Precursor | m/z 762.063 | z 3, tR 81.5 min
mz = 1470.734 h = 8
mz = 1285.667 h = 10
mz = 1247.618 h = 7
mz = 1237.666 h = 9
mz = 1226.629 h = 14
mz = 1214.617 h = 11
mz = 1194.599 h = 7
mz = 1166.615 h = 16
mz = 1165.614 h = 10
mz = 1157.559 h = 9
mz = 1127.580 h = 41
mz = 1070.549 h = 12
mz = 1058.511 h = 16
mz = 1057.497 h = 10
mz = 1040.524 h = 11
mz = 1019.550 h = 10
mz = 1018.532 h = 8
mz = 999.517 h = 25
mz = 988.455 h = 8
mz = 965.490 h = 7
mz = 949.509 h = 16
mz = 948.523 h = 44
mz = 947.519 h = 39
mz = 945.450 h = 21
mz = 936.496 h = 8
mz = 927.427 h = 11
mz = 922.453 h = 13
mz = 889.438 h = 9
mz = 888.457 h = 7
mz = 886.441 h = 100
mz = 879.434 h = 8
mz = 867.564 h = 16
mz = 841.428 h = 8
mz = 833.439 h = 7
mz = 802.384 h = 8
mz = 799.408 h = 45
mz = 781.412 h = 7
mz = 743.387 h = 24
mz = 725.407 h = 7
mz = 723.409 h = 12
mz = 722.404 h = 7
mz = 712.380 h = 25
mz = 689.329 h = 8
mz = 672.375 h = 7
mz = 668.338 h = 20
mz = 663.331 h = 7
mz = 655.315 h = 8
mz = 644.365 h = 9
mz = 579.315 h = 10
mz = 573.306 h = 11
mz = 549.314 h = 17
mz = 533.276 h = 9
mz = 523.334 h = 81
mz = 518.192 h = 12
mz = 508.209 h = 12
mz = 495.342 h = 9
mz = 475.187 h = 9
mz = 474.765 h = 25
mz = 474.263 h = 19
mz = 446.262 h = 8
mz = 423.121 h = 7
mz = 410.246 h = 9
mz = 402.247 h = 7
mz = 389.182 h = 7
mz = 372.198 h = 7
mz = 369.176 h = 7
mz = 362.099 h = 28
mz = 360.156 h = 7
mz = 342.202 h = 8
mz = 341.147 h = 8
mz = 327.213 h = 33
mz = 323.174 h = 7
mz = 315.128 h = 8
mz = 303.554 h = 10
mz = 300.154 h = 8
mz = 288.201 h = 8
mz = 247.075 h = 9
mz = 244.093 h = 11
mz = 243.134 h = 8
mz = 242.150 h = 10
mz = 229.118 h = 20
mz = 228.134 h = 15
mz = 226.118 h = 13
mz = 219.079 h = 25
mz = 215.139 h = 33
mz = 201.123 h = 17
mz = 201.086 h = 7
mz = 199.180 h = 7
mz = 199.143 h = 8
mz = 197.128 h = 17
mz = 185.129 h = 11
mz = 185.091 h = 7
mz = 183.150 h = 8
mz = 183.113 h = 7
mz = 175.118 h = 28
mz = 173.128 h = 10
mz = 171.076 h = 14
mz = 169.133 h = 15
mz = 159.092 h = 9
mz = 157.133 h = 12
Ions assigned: y1 +R = 175.118 | y3 +VQ = 402.247 | y4 +F = 549.314 | y5 +Y = 712.380 | y6 +S = 799.408 | y7 +S = 886.441 | y8 +I = 999.517 | y9 +A = 1070.549 | y10 +G = 1127.580 | y11 +V = 1226.629 | b3 +LGR = 327.213 | b5 +PV = 523.334 | b9 = 945.450 | b10 +I = 1058.511 | b12 +VG = 1214.617 | b13 +A = 1285.667 | b15(2+) +IS = 743.387 | y6-H2O = 781.412 | y17-NH3(2+) = 922.453 | b9-H2O = 927.427 | b10-H2O = 1040.524 | a5 = 495.342 | int. VGA = 228.134 | int. GAI = 242.150 | int. PSC(+47.98)S = 423.121
Best candidate: LGRPVPSC(+47.98)SIVGAISSYFVQR 0.85
Share of listed intensity explained: 41% | Stretches of unproven order: L1-R3, P4-V5, P6-S9, V19-Q20

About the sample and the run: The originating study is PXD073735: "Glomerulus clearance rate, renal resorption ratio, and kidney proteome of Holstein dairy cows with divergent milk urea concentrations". The sample was sourced from Bos taurus. Sample conditions: strain: German Holstein; material: kidney cortex and medulla; medium: total mixed ration, 15% crude protein. Proteolysis: trypsin. Instrument for these spectra: Q Exactive HF.